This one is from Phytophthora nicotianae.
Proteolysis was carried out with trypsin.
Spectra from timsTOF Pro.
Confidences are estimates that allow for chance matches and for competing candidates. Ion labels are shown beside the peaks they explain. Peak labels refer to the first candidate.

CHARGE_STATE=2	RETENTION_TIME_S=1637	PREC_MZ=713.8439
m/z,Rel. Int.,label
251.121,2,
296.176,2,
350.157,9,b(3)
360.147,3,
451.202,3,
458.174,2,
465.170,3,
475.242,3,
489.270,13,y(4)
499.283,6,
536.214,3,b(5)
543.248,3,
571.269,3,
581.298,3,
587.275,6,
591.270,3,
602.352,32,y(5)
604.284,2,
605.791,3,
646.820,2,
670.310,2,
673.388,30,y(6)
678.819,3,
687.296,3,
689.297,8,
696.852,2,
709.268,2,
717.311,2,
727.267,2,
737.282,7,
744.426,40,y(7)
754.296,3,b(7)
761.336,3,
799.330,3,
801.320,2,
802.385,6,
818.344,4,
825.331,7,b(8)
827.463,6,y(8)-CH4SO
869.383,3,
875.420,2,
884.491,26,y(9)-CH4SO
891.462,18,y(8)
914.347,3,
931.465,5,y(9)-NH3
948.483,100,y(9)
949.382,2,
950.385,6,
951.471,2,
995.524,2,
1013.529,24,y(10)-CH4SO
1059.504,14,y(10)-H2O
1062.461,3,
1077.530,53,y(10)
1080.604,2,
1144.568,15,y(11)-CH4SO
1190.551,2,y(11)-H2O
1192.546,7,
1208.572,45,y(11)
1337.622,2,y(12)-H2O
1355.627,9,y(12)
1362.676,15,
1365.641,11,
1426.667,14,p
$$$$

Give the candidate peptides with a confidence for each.
1) AFMEGM[+15.9949]AALNDIK	almost certain

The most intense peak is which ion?
For m/z 948.483, the assignment is y(9): the last 9 residues (GMAALNDIK), charge 1+.

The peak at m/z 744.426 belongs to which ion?
m/z 744.426 is y(7): the last 7 residues (AALNDIK), charge 1+.

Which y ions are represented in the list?
y4, y5, y6, y7, y8, y9, y10, y11 and y12.